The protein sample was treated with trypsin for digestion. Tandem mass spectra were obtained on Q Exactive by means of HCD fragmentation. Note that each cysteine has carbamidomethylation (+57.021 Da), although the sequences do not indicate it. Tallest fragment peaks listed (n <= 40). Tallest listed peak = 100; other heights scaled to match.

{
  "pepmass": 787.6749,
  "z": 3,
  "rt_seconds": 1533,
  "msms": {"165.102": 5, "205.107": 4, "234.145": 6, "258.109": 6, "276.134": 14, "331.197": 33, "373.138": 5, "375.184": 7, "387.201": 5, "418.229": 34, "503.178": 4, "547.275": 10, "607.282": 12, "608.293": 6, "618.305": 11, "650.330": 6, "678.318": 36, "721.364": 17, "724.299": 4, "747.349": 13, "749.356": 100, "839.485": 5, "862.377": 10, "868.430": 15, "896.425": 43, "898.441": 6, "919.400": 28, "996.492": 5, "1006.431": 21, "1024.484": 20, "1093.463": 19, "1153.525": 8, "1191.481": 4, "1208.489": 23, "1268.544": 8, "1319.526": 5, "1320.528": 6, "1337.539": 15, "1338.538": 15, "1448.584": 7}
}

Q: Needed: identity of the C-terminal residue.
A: Lysine, K.

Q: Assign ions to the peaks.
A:
234.15,y2
331.20,y3
418.23,y4
547.28,y5
618.31,y6
747.35,y7
862.38,y8
919.40,y9
1006.43,y10
1093.46,y11
1208.49,y12
1337.54,y13
387.20,b3
607.28,b5
678.32,b6
749.36,b7
375.18,b7++
896.43,b8
1024.48,b9
1153.53,b10
1268.54,b11
1319.53,y13-H2O
724.30,y14-H2O++
721.36,a7
868.43,a8
996.49,a9
258.11,internal-QE
276.13,internal-FQ
1320.53,y13-H2O isotope
1338.54,y13 isotope

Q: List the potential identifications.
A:
1. RTEGYAAFQEDSSGDEAESPSK (almost certain)